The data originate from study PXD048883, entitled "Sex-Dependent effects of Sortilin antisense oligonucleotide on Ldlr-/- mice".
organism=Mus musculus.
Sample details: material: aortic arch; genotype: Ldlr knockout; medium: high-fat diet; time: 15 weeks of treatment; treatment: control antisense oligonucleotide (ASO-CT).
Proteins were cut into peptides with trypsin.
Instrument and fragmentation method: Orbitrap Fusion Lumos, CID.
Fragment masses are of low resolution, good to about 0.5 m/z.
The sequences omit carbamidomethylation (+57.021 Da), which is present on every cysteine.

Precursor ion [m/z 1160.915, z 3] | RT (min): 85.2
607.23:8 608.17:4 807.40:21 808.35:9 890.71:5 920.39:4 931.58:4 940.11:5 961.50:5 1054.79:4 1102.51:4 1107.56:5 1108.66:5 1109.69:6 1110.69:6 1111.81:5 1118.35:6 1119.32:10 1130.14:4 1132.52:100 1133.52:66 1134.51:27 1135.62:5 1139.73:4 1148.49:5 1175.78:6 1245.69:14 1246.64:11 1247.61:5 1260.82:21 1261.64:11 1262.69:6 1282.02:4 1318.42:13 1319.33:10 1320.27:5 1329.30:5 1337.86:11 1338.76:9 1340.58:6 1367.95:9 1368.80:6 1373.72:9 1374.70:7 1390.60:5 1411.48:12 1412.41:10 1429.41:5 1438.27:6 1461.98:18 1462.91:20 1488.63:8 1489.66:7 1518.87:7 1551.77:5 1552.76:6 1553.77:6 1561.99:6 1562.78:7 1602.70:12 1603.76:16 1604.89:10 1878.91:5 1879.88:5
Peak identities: y5 607.23; y7 +SI 807.40; y8 +I 920.39; y10 +PD 1132.52; y11 +L 1245.69; y12 +Q 1373.72; y13 +D 1488.63; y14 +N 1602.70; y23++ 1260.82; y24++ +D 1318.42; y25++ +V 1367.95; y26++ +S 1411.48; y27++ +T 1461.98; y29++ +SL 1561.99; b10 961.50; b16 1551.77; b19 +DLV 1878.91; b19++ 940.11; b26++ 1337.86; y29-H2O++ 1552.76; b22-H2O++ 1109.69; y5 isotope 608.17; y7 isotope 808.35; y10 isotope 1133.52; y11 isotope 1246.64; y12 isotope 1374.70; y13 isotope 1489.66; b19 isotope 1879.88
Suggested sequence: VSTASLTSVDPSGHVIDLVNDQLPDISISEEDK, firm
Mods: none
Molecular formula: C148H242N38O58
Explained intensity: 61%
Protein's organism: Mus musculus
Order taken from the database: V1-A4, S5-L6, P11-I16, D17-V19, P24-D25, S27-I28, S29-K33